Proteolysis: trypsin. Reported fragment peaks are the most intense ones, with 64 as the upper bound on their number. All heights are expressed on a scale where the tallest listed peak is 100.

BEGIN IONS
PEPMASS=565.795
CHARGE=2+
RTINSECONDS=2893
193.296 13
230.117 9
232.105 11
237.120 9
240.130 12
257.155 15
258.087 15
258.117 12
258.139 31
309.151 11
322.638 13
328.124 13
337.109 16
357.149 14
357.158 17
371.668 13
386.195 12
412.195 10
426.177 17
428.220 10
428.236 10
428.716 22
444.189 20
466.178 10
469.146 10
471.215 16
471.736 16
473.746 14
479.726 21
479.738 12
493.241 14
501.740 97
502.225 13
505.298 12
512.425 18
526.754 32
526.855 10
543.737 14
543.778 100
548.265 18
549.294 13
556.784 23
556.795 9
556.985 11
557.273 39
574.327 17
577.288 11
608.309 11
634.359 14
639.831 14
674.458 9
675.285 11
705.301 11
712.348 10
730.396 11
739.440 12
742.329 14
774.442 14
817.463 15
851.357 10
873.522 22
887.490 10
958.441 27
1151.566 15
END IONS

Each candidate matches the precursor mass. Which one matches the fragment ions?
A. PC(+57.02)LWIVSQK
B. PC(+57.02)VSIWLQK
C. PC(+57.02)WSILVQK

The answer is PC(+57.02)VSIWLQK, option B. The b and y ion matches total 2 for A, 7 for B and 2 for C.

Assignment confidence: 90%
Fragment annotation:
mz,ion
258.09,b2
357.16,b3
426.18,b4-H2O
444.19,b4
556.80,precursor-H2O^2+
557.27,b5
574.33,y4
774.44,y6
873.52,y7